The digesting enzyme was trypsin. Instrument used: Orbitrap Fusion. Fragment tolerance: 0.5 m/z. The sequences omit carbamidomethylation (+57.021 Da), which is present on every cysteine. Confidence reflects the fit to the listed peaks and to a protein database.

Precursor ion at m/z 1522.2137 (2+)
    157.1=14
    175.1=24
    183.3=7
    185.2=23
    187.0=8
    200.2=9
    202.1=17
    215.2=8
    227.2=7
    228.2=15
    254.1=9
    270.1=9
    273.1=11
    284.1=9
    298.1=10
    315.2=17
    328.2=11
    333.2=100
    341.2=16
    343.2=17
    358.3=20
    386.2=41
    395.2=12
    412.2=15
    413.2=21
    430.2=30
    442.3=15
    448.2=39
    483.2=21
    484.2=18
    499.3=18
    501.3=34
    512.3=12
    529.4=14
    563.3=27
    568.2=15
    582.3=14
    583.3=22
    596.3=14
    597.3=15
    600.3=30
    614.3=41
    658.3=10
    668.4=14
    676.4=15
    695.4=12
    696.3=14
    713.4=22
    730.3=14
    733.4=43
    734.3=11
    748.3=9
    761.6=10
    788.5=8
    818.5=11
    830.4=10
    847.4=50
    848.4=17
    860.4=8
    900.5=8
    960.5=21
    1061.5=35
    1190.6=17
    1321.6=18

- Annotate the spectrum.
  175.1 y1 +R; 333.2 y3 +GT; 448.2 y4 +D; 563.3 y5 +D; 676.4 y6 +L; 733.4 y7 +G; 847.4 y8 +N; 960.5 y9 +L; 1061.5 y10 +T; 1190.6 y11 +E; 1321.6 y12 +M; 185.2 b2 +IA; 386.2 b4 +SN; 499.3 b5 +L; 614.3 b6 +D; 713.4 b7 +V; 860.4 b8 +F; 315.2 y3-H2O; 430.2 y4-H2O; 658.3 y6-H2O; 830.4 y8-NH3; 254.1 b3-H2O; 596.3 b6-H2O; 597.3 b6-NH3; 695.4 b7-H2O; 696.3 b7-NH3; 900.5 b9-NH3; 358.3 a4; 157.1 a2 or y1-H2O; 734.3 y7 13C; 848.4 y8 13C

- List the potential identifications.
  IASNLDVFGFELTADEMETLNGLDDGTR (0.99)

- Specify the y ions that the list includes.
  y1, y3, y4, y5, y6, y7, y8, y9, y10, y11 and y12.